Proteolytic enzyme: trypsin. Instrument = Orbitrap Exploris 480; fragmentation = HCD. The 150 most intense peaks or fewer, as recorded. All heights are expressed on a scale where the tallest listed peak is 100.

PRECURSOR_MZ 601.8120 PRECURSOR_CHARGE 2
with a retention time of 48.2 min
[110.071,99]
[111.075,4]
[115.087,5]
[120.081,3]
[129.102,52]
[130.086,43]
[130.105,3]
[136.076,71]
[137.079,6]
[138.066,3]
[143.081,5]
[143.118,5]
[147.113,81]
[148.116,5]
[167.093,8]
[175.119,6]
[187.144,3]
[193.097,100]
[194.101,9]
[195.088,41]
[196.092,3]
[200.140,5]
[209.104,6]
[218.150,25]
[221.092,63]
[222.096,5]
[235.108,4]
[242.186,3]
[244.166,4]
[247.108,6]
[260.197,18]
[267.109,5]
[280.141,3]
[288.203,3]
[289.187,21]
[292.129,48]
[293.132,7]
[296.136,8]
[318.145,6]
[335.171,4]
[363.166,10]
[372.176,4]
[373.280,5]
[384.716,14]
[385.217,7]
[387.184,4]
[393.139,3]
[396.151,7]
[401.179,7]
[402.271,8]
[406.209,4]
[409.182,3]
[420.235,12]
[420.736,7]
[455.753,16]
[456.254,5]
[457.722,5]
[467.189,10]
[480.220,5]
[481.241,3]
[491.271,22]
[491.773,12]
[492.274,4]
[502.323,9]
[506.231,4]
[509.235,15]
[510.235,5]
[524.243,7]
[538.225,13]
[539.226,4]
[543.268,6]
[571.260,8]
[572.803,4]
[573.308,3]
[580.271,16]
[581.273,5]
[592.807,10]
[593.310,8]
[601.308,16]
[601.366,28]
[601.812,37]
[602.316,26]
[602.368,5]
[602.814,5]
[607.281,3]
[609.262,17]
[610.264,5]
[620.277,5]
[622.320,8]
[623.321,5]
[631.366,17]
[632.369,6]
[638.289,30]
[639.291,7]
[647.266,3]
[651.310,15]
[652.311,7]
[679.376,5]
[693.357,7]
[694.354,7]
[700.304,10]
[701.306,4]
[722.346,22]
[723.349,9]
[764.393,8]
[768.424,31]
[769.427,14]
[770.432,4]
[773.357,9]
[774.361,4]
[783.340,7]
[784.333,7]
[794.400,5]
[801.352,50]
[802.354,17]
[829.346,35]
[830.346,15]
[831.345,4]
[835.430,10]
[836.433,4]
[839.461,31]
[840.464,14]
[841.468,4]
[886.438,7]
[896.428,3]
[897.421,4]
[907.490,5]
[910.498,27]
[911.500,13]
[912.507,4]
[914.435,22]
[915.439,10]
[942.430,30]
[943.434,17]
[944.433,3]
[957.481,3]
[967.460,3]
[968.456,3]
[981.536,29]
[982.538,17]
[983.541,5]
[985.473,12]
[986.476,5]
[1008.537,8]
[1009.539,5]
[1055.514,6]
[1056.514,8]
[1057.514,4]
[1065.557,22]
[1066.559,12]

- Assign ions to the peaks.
  y1 +K 147.113, y2 +A 218.150, y3 +A 289.187, y4 +L 402.271, y6 +NY 679.376, y7 +D 794.400, y8 +L 907.490, y9 +T 1008.537, y10 +G 1065.557, b2 +HG 195.088, b3 +T 296.136, b5 +LD 524.243, b6 +N 638.289, b7 +Y 801.352, b7++ 401.179, b8 +L 914.435, b8++ 457.722, b9 +A 985.473, b10 +A 1056.514, y1-H2O 129.102, y1-NH3 130.086, y2-H2O 200.140, b5-H2O 506.231, b6-H2O 620.277, b7-H2O 783.340, b7-NH3 784.333, b8-H2O 896.428, b9-H2O 967.460, a2 167.093, a7 773.357, a8 886.438, a9 957.481, prec-H2O++ 592.807, prec++ 601.812, internal-AA-CO 115.087, internal-AA 143.081, internal-DNY 393.139, immonium H 110.071, immonium Y 136.076, immonium H iso1 111.075, y1-H2O iso1 130.105, immonium Y iso1 137.079, y1 iso1 148.116, b2 iso1 196.092, prec-H2O++ iso1 593.310, prec++ iso1 602.316, prec++ iso2 602.814, b6 iso1 639.291, a7 iso1 774.361, b7 iso1 802.354, b8 iso1 915.439, b9-H2O iso1 968.456, b9 iso1 986.476, y9 iso1 1009.539, b10 iso1 1057.514, y10 iso1 1066.559

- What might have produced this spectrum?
  * HGTLDNYLAAK | 99%